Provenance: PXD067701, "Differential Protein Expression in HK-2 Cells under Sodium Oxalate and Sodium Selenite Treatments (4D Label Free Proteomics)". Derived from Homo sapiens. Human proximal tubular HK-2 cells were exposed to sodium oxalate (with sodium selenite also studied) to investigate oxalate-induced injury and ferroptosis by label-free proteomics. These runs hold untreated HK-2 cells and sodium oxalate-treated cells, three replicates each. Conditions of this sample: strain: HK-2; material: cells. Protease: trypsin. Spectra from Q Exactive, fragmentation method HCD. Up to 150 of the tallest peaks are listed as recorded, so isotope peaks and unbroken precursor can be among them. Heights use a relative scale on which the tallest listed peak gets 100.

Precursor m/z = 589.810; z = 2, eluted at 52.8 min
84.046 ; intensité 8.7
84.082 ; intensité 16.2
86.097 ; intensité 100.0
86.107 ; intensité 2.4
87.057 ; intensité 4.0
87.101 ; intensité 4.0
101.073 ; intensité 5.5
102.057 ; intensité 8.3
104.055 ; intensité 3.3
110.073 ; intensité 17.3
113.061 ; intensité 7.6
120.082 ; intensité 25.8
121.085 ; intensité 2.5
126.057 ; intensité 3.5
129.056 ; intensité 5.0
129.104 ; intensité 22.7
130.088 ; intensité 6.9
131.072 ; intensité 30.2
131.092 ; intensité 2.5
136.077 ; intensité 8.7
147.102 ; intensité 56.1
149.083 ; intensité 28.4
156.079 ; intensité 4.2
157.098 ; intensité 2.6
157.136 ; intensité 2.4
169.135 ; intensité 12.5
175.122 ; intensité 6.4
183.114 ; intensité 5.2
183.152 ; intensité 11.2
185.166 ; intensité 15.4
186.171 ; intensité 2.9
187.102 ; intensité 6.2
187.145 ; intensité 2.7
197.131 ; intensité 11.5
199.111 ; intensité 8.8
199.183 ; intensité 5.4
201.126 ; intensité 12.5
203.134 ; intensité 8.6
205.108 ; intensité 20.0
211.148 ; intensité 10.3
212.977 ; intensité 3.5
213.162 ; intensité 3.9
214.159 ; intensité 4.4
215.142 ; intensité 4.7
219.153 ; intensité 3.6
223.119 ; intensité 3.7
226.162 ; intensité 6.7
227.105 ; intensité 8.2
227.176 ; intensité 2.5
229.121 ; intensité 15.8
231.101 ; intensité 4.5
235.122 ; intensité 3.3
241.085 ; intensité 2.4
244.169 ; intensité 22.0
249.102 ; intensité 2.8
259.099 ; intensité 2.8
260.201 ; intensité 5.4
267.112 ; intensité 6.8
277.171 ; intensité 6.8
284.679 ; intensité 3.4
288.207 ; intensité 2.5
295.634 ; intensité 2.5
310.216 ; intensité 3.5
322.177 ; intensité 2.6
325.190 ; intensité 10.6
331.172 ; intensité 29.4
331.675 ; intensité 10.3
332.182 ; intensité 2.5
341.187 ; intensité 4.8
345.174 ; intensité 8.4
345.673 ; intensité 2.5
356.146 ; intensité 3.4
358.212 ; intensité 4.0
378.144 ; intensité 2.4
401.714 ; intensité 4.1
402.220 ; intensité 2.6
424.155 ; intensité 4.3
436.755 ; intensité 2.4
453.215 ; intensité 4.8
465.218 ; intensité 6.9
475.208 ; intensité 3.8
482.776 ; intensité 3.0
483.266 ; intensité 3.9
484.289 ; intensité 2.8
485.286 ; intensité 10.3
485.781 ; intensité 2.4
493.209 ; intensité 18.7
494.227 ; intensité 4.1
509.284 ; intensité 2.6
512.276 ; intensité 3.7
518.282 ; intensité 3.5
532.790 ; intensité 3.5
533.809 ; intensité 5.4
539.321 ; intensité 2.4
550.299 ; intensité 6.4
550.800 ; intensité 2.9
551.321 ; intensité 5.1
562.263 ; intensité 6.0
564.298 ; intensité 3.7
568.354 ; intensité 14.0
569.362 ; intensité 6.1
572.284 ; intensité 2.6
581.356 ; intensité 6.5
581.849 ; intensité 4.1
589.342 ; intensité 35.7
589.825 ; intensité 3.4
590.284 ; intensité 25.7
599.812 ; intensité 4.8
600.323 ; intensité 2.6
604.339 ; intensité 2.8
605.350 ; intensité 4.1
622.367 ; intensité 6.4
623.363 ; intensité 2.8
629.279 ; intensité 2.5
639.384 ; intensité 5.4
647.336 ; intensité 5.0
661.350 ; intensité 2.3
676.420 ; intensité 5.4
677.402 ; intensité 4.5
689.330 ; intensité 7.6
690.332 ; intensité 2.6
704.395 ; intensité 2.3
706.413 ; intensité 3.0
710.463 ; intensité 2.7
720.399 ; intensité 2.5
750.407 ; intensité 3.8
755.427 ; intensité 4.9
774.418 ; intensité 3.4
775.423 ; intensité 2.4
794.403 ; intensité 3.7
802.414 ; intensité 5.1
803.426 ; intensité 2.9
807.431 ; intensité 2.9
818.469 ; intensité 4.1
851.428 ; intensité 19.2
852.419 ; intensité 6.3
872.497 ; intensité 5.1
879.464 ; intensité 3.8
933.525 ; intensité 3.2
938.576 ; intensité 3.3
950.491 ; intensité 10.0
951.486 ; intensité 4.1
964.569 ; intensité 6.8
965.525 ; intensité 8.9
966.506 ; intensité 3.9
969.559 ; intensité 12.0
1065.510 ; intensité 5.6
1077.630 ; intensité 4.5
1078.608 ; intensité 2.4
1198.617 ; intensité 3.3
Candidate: LDVGFEEELK - good, 95%
PTMs: none
Molecular formula: C53H83N11O19
Calculated mass: 1177.5867 Da
Explained intensity: 24%
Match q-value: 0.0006
Species: Homo sapiens
Measured neutral mass: 1177.605 Da
Matched peaks: 84.046 is imm. E-H2O, 84.082 is imm. K-NH3, 86.097 is imm. L/I, 87.101 is imm. L/I M+1, 102.057 is imm. E, 120.082 is imm. F, 121.085 is imm. F M+1, 129.104 is y1-H2O, 130.088 is y1-NH3, 201.126 is a2, 229.121 is b2, 260.201 is y2, 518.282 is y4, 647.336 is y5, 794.403 is y6, 851.428 is y7, 950.491 is y8, 1065.510 is y9